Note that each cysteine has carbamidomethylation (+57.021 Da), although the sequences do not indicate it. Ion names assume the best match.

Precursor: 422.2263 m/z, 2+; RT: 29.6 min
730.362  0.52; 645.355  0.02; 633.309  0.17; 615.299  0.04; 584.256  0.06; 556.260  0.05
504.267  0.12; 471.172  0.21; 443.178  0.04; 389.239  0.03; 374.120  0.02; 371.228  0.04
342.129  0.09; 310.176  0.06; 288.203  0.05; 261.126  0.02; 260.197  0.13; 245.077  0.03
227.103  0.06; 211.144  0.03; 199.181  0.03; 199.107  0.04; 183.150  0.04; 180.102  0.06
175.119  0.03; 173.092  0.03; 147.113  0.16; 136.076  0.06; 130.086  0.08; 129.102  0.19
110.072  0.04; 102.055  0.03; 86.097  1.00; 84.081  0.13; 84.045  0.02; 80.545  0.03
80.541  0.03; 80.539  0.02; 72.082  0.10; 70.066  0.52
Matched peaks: 70.066 immonium P, 84.045 immonium E-H2O, 84.081 immonium K-NH3, 86.097 immonium L/I, 102.055 immonium E, 129.102 y1-H2O, 130.086 y1-NH3, 147.113 y1, 183.150 a2, 199.107 internal PE-CO, 211.144 b2, 227.103 internal PE, 245.077 internal ED, 260.197 y2, 342.129 internal PED, 371.228 y3-H2O, 374.120 internal EDE, 389.239 y3, 471.172 internal PEDE, 504.267 y4, 556.260 a5, 584.256 b5, 615.299 y5-H2O, 633.309 y5, 730.362 y6
Best match: LPEDELK
How sure: confident
Could also be: none in contention
Modifications: none; Elemental formula: C37H62N8O14; Precursor mass error: -0.6 ppm; Explained intensity: 86%; Cleavages seen: 6 of 6; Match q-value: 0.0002; Residues whose order the peaks leave open: none

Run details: The sample material stems from Schistosoma mansoni. Protease used: trypsin.